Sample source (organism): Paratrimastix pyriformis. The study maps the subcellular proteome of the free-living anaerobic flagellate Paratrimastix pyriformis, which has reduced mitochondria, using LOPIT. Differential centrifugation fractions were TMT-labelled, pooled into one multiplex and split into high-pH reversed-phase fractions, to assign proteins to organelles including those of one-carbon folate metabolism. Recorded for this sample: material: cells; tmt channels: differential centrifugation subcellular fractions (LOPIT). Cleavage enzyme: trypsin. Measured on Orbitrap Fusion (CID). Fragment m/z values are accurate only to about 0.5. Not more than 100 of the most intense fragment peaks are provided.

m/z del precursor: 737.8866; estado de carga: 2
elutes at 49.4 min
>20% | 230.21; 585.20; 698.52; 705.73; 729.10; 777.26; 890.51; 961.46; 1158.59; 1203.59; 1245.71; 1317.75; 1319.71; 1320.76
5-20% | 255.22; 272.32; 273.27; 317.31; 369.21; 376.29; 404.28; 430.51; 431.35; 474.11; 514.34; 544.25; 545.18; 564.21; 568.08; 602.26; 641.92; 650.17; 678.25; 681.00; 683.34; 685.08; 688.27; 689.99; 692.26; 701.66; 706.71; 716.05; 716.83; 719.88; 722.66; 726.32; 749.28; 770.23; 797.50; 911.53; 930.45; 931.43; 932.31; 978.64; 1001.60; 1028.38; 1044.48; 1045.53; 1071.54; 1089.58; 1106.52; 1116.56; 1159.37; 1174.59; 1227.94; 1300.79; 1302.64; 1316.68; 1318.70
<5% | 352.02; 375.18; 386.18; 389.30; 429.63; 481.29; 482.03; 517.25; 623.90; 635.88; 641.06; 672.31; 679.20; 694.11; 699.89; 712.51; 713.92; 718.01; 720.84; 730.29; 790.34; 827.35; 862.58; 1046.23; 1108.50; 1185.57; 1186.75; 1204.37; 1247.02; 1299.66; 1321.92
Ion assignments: 272.32 y2 +PR, 514.34 y4 +QN, 585.20 y5 +A, 698.52 y6 +I, 797.50 y7 +V, 911.53 y8 +N, 1071.54 y9 +C(cam), 1158.59 y10 +S, 317.31 b1 +(tmt)-S, 404.28 b2 +S, 564.21 b3 +C(cam), 678.25 b4 +N, 777.26 b5 +V, 890.51 b6 +I, 961.46 b7 +A, 1089.58 b8 +Q, 1203.59 b9 +N, 1300.79 b10 +P, 255.22 y2-17, 369.21 y3-17, 1185.57 b9-18, 376.29 a2, 729.10 precursor-18^2, 679.20 b4 M+1
Top candidate: (tmt)-SSC(cam)NVIAQNPR
Estimated probability: 0.99
Calculated mass: 1473.7561 Da | Error: +1.7 ppm | Backbone bonds with an ion: 10 of 10 | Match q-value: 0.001 | Protein match: Periodic tryptophan protein 1 (PAPYR_5150, A0ABQ8UIM8) | Protein positions: 389-399 | Protein's organism: Paratrimastix pyriformis | Cleavage: one end was not made by the enzyme | Residues the ladder does not order: none